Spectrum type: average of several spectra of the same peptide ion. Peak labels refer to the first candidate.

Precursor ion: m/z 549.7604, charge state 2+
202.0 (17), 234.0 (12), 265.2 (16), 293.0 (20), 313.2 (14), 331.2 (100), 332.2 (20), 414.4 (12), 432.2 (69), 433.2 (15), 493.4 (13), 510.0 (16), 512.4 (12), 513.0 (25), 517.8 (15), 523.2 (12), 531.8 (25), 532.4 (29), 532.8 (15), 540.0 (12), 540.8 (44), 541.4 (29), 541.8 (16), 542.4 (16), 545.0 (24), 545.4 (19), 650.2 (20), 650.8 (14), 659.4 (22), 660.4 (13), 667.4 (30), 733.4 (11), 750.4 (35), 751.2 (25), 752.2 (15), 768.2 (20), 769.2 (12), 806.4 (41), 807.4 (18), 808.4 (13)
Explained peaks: 234.0 -> y2 +SK, 331.2 -> y3 +P, 432.2 -> y4 +T, 545.4 -> y5 +L, 659.4 -> y6 +N, 806.4 -> y7 +M[Oxidation], 293.0 -> b2 +YE, 667.4 -> b5 +M[Oxidation]NL, 768.2 -> b6 +T, 313.2 -> y3-18, 650.2 -> b5-17, 750.4 -> b6-18, 265.2 -> a2, 540.8 -> precursor-18^2, 433.2 -> y4 isotope, 769.2 -> b6 isotope, 807.4 -> y7 isotope
Proposed peptide: YEM[Oxidation]NLTPSK
Match confidence: very high, 99%
Formula: C47H75N11O17S; Calculated monoisotopic mass: 1097.5063 Da; Residues whose order the peaks leave open: Y1-E2, S8-K9

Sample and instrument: The sample analysed here came from Danio rerio. Peptides were fragmented with CID. Fragments were measured at unit resolution, so match them within 0.5 m/z.